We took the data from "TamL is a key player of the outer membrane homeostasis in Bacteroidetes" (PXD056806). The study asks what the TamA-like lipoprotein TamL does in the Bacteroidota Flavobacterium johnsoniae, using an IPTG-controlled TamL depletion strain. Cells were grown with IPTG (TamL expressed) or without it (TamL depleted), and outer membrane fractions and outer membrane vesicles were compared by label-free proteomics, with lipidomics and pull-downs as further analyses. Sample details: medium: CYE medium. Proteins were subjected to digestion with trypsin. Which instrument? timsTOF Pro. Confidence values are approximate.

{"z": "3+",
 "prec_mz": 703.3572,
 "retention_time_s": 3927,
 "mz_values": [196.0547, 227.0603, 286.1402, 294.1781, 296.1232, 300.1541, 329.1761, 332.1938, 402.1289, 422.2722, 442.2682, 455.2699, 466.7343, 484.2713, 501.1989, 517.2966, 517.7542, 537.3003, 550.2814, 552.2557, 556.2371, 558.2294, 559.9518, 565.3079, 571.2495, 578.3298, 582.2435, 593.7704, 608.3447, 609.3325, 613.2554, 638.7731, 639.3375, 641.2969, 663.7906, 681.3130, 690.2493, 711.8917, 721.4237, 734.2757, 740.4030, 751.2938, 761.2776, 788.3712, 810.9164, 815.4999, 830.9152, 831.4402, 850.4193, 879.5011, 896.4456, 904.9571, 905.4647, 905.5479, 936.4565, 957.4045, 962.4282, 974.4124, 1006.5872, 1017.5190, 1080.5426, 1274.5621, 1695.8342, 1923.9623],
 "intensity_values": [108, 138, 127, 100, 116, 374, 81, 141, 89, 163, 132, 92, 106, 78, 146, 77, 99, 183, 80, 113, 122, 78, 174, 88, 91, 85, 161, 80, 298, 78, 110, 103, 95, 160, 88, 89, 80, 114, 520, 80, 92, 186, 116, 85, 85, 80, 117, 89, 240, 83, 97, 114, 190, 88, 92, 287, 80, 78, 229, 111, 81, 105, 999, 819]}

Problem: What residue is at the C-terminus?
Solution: Lysine [K].

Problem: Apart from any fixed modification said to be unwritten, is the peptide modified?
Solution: Yes. What should be reported: carbamidomethylation on C6.

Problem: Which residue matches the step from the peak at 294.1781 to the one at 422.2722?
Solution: Gap: 128.0941 | Match: lysine (K) | Residue mass: 128.0950

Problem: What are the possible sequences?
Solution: AIDLGC(+57.02)GTGEQTAILADKFK [confident, 99%]

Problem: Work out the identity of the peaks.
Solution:
| m/z | ion |
|---|---|
| 286.1402 | internal-DLG |
| 294.1781 | y(2) |
| 300.1541 | b(3) |
| 422.2722 | y(3) |
| 537.3003 | y(4) |
| 608.3447 | y(5) |
| 721.4237 | y(6) |
| 788.3712 | b(8) |
| 810.9164 | y(15)-H2O^2 |
| 896.4456 | y(17)-NH3^2 |
| 904.9571 | y(17)^2 |
| 905.4647 | y(17)^2+i |
| 905.5479 | y(8) |
| 974.4124 | b(10) |
| 1006.5872 | y(9) |
| 1274.5621 | b(13) |
| 1695.8342 | y(16) |
| 1923.9623 | y(18) |

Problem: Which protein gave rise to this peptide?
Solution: Trans-aconitate 2-methyltransferase (Fjoh_3939, A5FCX3), residues 34 to 53.

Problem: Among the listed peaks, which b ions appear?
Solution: b3, b8, b10 and b13.

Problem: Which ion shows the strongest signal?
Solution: Peak at m/z 1695.8342, assigned y(16): the last 16 residues (GCGTGEQTAILADKFK), charge 1+.